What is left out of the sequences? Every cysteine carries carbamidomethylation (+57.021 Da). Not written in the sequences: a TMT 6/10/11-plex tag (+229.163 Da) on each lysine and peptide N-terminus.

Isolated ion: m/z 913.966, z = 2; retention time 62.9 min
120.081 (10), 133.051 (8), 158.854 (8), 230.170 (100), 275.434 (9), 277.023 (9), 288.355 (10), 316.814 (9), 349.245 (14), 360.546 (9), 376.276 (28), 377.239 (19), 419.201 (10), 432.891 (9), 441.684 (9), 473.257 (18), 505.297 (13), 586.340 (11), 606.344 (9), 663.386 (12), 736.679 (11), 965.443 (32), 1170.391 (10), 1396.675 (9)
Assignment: FQTEDDAQTGEK [firm]
Mods: only the fixed ones; Monoisotopic mass: 1825.9100 Da; Bond coverage: 6 of 11; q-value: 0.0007; Protein: Protein scribble homolog (Scrib, Q80U72); Location: 398-409; Organism: Mus musculus; Measured neutral mass: 1825.917 Da; Order not shown by the fragments: E4-D6, A7-Q8, T9-E11
What each peak is: F immonium 120.08, cleaved tag 230.17, a1 349.25, y1 376.28, b1 377.24, b2 505.30, b3 606.34, y4 663.39, b6 965.44

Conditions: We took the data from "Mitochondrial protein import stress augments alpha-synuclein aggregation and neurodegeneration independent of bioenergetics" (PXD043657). The sample was sourced from Mus musculus. Sample details: material: spinal cord, Triton X-100 insoluble fraction; extract: 0.5% Triton X-100 insoluble fraction. Digestion protease: trypsin. MS used: Orbitrap Fusion Lumos.